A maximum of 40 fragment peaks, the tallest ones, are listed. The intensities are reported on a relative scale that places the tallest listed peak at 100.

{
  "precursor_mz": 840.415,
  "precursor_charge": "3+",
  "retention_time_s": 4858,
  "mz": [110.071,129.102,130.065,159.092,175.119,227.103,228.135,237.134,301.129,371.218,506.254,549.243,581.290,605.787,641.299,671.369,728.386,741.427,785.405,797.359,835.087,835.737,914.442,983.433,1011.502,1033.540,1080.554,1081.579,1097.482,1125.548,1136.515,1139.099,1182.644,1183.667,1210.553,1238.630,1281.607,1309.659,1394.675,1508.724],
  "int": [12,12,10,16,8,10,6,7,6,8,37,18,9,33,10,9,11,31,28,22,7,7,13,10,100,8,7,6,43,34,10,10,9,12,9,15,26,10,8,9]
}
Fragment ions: 110.071 (imm(H)); 159.092 (imm(W)); 175.119 (y1); 227.103 (PE internal); 228.135 (NL internal); 237.134 (b2); 301.129 (WN internal); 506.254 (y9++); 549.243 (b9++); 581.290 (b5); 605.787 (b10++); 641.299 (b11++); 671.369 (y5); 728.386 (y6); 785.405 (y7); 797.359 (b7); 914.442 (y8); 983.433 (b8); 1011.502 (y9); 1097.482 (b9); 1125.548 (y10); 1210.553 (b10); 1238.630 (y11); 1281.607 (b11); 1309.659 (y12); 1394.675 (b12); 1508.724 (b13)
Top hit: HVTGWTDWNLALNPEGGPNWVR
Assignment confidence: 99%
Alternatives: none in contention
Modified residues: none
Monoisotopic mass: 2518.2142 Da
Share of listed intensity explained: 79%
Bonds covered: 14 of 21
Measured neutral mass: 2518.223 Da
Specificity: one end was not made by the enzyme
Order taken from the database: H1-V2, T3-W5, T6-D7, P18-V21

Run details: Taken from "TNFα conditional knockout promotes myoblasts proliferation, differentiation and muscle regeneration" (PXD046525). Taxonomy: Mus musculus. Sample conditions: material: primary myoblasts; genotype: floxed control (Tnf flox); time: 2 days differentiation; extract: cytoplasmic protein fraction. Proteolysis was carried out with trypsin. Acquired on Orbitrap Exploris 480 with HCD.